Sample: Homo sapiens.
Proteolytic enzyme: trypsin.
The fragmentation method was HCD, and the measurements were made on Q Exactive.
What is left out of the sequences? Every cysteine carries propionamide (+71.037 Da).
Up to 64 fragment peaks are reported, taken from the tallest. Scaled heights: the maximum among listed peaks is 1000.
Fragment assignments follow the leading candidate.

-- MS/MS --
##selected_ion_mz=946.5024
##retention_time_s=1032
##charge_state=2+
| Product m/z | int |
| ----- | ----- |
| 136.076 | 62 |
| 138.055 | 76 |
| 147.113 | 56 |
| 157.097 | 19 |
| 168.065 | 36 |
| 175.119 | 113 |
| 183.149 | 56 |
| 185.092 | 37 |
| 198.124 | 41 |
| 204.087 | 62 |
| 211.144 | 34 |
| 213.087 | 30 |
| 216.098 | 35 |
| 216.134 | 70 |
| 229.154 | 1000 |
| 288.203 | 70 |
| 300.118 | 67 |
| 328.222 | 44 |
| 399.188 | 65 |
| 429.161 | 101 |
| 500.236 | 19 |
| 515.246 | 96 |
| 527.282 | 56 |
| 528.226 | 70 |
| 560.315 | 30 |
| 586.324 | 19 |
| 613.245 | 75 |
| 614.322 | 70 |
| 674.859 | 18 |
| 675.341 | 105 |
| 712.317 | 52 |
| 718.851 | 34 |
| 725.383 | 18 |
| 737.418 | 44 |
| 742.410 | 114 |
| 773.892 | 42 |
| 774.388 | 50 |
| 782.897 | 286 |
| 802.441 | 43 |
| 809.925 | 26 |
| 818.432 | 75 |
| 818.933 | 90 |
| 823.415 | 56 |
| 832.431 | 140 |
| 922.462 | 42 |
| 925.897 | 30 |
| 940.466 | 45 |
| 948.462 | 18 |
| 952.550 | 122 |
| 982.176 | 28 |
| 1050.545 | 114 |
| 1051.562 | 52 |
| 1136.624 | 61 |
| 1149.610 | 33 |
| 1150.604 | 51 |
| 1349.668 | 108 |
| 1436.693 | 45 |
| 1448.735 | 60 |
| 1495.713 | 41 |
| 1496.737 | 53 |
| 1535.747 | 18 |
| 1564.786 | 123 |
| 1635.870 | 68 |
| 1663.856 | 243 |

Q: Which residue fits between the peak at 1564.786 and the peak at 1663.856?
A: They sit 99.070 apart, and that matches valine (V) (residue mass 99.068).

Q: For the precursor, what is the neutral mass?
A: That works out to 1890.990 Da: (m/z − 1.00728) × 2.

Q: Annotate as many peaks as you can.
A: y2 at 229.154, y3 at 328.222, y9 at 940.466, y11 at 1150.604, b2 at 216.134, b5 at 515.246, b7 at 742.410, b9 at 952.550, b11 at 1136.624, b13++ at 674.859, b14++ at 725.383, b15 at 1564.786, b15++ at 782.897, b16 at 1663.856, b16++ at 832.431, y2-H2O at 211.144, b2-H2O at 198.124, b15-H2O++ at 773.892, b15-NH3++ at 774.388, a16 at 1635.870, SP-CO internal at 157.097, SP internal at 185.092, PD internal at 213.087, PSD internal at 300.118, PSDV internal at 399.188, PDTD internal at 429.161, PSDVK internal at 527.282, PSPDTD internal at 613.245

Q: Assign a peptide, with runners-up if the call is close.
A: {"KSPSDVKPLPSPDTDVPL": "99%"}

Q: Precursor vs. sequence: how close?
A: The m/z calculates to 946.5042, so the error is -1.9 ppm.